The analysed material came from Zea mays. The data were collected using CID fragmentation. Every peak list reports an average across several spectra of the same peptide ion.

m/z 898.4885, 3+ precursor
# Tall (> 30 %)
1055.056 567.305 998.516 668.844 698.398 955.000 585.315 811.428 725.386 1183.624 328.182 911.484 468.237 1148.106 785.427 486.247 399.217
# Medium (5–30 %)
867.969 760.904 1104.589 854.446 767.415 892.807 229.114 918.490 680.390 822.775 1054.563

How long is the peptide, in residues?
Residue count: 26.

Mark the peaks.
918.490 = y8, 668.844 = y12++, 725.386 = y13++, 760.904 = y14++, 811.428 = y15++, 867.969 = y16++, 911.484 = y17++, 955.000 = y18++, 998.516 = y19++, 1055.056 = y20++, 1104.589 = y21++, 1148.106 = y22++, 1183.624 = y23++, 229.114 = b2, 328.182 = b3, 399.217 = b4, 486.247 = b5, 585.315 = b6, 698.398 = b7, 785.427 = b8, 468.237 = b5-H2O, 567.305 = b6-H2O, 680.390 = b7-H2O, 767.415 = b8-H2O, 854.446 = b9-H2O, 1054.563 = b11-H2O, 892.807 = parent-NH3+++

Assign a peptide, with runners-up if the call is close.
DLVASVLSSSLTALPSPHPSEGFLLR, probability 0.99

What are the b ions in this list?
b2, b3, b4, b5, b6, b7 and b8.

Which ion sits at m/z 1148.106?
You are looking at y22++ at m/z 1148.106, which corresponds to the last 22 residues (SVLSSSLTALPSPHPSEGFLLR), charge 2+.

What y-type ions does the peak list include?
y8, y12, y13, y14, y15, y16, y17, y18, y19, y20, y21, y22 and y23.